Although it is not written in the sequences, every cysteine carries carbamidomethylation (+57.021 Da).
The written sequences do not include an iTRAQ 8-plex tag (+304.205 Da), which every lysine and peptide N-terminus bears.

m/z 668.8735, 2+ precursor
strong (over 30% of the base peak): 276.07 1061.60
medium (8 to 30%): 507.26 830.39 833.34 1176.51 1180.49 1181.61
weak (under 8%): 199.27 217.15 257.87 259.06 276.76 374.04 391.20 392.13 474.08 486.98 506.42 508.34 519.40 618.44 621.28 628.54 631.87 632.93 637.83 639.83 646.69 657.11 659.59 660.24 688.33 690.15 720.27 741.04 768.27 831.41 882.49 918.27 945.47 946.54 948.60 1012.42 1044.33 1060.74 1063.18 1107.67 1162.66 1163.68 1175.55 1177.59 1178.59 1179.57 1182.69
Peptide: SDNVLLDTR (0.99)
Modified residues: only the fixed ones; Share of listed intensity explained: 66%; Bond coverage: 7 of 8; Species: Saccharomyces cerevisiae; Order not shown by the fragments: T8-R9
Matched peaks:
- 259.06: y_2-NH3
- 276.07: y_2
- 392.13: b_1
- 507.26: b_2
- 508.34: b_2 M+1
- 621.28: b_3
- 720.27: b_4
- 830.39: y_7
- 831.41: y_7 M+1
- 833.34: b_5
- 945.47: y_8
- 946.54: b_6
- 1061.60: b_7

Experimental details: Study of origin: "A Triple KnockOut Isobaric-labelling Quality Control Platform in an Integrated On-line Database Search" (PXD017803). organism=Saccharomyces cerevisiae. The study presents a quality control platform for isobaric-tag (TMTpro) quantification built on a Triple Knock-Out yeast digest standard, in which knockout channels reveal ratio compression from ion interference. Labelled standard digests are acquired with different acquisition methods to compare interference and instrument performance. Yeast digests labelled with TMTpro following the SL-TMT protocol; analysed on Orbitrap Fusion/Fusion Lumos by real-time search SPS-MS3 or high-resolution MS2. Protein digestion was performed with trypsin. Precursors were fragmented using CID. Expect fragment mass errors of up to 0.5 m/z.